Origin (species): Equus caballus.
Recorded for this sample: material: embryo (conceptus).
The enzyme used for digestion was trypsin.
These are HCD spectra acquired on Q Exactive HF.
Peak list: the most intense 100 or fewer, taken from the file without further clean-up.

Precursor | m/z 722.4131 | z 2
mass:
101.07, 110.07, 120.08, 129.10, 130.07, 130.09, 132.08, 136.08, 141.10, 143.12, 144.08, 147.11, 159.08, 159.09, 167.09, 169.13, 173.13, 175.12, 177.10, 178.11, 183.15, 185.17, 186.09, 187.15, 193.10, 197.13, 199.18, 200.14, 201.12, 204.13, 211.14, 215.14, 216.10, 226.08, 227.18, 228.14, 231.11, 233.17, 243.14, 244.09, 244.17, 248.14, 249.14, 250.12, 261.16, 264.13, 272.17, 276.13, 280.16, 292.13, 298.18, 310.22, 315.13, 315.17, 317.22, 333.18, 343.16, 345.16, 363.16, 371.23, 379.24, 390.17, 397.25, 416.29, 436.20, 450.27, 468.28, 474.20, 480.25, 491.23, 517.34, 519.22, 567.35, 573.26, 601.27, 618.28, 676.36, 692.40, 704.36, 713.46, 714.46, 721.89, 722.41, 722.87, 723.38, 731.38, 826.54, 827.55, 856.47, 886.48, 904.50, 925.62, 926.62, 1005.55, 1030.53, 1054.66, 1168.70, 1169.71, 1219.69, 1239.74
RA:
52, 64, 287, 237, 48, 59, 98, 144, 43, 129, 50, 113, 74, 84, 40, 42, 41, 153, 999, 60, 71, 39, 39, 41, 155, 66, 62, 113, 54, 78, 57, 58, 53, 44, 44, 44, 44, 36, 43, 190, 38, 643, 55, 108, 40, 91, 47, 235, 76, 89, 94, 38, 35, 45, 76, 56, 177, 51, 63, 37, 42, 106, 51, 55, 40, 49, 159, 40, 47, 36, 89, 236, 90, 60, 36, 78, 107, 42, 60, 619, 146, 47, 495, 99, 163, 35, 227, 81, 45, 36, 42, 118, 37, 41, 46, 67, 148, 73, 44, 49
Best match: [+57.0215]-FANEVIPVTVAVK [0.85]
PTMs: carbamidomethylation on the N-terminus
Molecular formula: C67H110N16O19
Calculated mass: 1442.8133 Da
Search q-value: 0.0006
Taxon: Equus caballus
Order taken from the database: P7-V8, A11-V12
Labelled peaks: immonium F = 120.08, y1-H2O = 129.10, y1-NH3 = 130.09, y1 = 147.11, PV-CO internal = 169.13, VT-CO internal = 173.13, a1 = 177.10, a1 M+1 = 178.11, IP-CO internal = 183.15, AN internal = 186.09, PV internal = 197.13, VT internal = 201.12, IP internal = 211.14, NE-CO internal = 216.10, NE-H2O internal = 226.08, NE internal = 244.09, a2 = 248.14, a2 M+1 = 249.14, b2 = 276.13, PVT-H2O internal = 280.16, PVT internal = 298.18, VIP internal = 310.22, ANE internal = 315.13, y3 = 317.22, NEV internal = 343.16, VTVA internal = 371.23, b3 = 390.17, PVTV internal = 397.25, y4 = 416.29, PVTVA internal = 468.28, a4 = 491.23, y5 = 517.34, b4 = 519.22, PVTVAV internal = 567.35, b5-NH3 = 601.27, b5 = 618.28, y7 = 713.46, y7 M+1 = 714.46, b6 = 731.38, y8 = 826.54, y8 M+1 = 827.55, y9 = 925.62, y9 M+1 = 926.62, y10 = 1054.66, y11 = 1168.70, y11 M+1 = 1169.71, y12 = 1239.74